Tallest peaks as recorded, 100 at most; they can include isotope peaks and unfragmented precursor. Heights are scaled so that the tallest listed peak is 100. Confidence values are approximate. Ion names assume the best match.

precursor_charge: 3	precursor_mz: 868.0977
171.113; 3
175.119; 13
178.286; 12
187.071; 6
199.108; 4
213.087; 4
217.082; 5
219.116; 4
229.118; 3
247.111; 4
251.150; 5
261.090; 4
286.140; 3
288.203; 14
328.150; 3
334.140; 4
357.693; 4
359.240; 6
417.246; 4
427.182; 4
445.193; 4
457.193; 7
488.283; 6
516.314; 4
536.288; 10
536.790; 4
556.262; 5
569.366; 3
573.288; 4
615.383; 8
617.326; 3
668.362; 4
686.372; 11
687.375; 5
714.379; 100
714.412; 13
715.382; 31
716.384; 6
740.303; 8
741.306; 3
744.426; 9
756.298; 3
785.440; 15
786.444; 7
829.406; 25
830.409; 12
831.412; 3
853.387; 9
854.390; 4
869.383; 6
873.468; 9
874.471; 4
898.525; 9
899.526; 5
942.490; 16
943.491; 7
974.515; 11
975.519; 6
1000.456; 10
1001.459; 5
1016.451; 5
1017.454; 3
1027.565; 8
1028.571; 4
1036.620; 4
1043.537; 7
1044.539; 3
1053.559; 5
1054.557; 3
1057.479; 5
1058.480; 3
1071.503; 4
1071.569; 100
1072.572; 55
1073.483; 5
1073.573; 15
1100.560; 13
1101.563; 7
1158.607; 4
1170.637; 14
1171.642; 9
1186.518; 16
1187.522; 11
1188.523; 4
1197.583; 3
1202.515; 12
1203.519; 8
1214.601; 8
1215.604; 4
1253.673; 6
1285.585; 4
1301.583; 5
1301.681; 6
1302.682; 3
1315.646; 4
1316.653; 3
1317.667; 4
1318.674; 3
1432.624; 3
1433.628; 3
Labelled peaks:
175.119,y1 +R
288.203,y2 +I
359.240,y3 +A
488.283,y4 +E
617.326,y5 +E
714.379,y6 +P
357.693,y6²⁺
829.406,y7 +D
942.490,y8 +I
1043.537,y9 +T
1100.560,y10 +G
1214.601,y11 +N
1315.646,y12 +T
217.082,b2 +TD
445.193,b4 +LD
573.288,b5 +K
686.372,b6 +L
785.440,b7 +V
898.525,b8 +I
1027.565,b9 +E
1158.607,b10 +M
1197.583,y11-NH3
427.182,b4-H2O
556.262,b5-NH3
668.362,b6-H2O
213.087,int DP
229.118,int DL
261.090,int EM
687.375,b6+i
715.382,y6+i
716.384,y6+2i
786.444,b7+i
830.409,y7+i
831.412,y7+2i
899.526,b8+i
943.491,y8+i
1028.571,b9+i
1044.539,y9+i
1101.563,y10+i
1215.604,y11+i
1316.653,y12+i
1317.667,y12+2i
1318.674,y12+3i
Assignment: TDLDKLVIEMETNGTIDPEEAIR (highly likely)
Mods: none
Formula: C110H184N28O42S
Calculated mass: 2601.2844 Da
Mass error: -5.0 ppm
Protein: DNA-directed RNA polymerase subunit alpha (rpoA, P0A7Z6)
Location: 196-218
Observed mass: 2601.271 Da

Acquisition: Organism of origin: Escherichia coli. Sample conditions: run type: fraction series; strain: K12; material: affinity pull-down eluate from cell lysate; genotype: SPA-tagged yacL; treatment: anti-FLAG pull-down, bait YacL; extract: sulfo-SDA crosslinked tryptic peptides, peptide size exclusion fraction; fraction: SEC fraction 07. Cleaved with trypsin. Mass spectrometer: Orbitrap Fusion Lumos.